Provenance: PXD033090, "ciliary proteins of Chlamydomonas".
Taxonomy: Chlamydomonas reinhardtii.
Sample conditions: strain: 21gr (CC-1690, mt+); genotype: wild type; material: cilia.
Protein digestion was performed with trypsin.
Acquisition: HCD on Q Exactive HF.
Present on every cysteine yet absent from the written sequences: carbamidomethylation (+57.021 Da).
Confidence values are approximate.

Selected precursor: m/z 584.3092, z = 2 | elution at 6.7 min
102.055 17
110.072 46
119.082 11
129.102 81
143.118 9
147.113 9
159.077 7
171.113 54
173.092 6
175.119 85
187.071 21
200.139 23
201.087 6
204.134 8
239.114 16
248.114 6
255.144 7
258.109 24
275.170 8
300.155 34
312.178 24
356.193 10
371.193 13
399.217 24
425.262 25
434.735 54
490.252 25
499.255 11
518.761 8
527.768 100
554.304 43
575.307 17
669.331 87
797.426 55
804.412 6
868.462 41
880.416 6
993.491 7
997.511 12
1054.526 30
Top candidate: IGEAKDELHR, 99%
Mass error: -0.5 ppm; Explained intensity: 84%; Bonds covered: 9 of 9; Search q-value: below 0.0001; Taxon: Chlamydomonas reinhardtii; Residues the ladder does not order: none
Interpreted peaks:
immonium E: 102.055
immonium H: 110.072
a2: 143.118
int. GE-CO: 159.077
b2: 171.113
int. EA-CO: 173.092
y1: 175.119
int. GE: 187.071
int. AK: 200.139
int. EA: 201.087
int. GEA: 258.109
b3: 300.155
y2: 312.178
b4: 371.193
y6++: 399.217
y3: 425.262
y7++: 434.735
y8-H2O++: 490.252
y8++: 499.255
y9-H2O++: 518.761
y9++: 527.768
y4: 554.304
prec-H2O++: 575.307
y5: 669.331
y6: 797.426
y7: 868.462
b9: 993.491
y8: 997.511
y9: 1054.526